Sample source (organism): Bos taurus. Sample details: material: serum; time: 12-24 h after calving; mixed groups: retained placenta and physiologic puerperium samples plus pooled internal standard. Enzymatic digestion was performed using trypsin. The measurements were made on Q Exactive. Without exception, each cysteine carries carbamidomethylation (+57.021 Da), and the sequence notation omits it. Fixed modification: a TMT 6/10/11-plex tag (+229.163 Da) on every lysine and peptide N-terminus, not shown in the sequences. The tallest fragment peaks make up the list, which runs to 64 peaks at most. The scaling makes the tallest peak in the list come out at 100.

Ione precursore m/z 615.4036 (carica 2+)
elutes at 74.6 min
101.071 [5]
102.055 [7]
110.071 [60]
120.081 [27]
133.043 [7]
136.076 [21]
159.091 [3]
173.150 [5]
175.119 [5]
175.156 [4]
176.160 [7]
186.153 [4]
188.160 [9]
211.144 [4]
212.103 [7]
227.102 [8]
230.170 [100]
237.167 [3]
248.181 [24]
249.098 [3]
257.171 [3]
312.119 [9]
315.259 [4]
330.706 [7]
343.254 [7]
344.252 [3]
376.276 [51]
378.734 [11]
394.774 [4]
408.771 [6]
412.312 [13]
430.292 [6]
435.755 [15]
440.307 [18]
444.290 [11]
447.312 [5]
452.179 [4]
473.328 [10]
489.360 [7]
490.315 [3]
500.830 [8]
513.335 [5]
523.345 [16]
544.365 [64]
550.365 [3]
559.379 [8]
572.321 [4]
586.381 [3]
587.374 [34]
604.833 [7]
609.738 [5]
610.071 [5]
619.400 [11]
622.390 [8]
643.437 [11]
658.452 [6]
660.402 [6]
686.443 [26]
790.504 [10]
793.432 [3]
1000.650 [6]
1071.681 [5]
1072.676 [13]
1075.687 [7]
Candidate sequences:
1) PIFVPAK (confidence 98%)
Modified residues: only the fixed ones; Theoretical neutral mass: 1228.7949 Da; Cleavages seen: 5 of 6; Protein: CD5 molecule like (CD5L, A6QNW7); Order taken from the database: P1-I2
Ions assigned: {"376.276": "y1", "447.312": "y2", "544.365": "y3", "643.437": "y4", "790.504": "y5", "440.307": "b2", "587.374": "b3", "686.443": "b4", "412.312": "a2", "559.379": "a3", "658.452": "a4", "120.081": "Imm-F", "230.170": "cleaved tag"}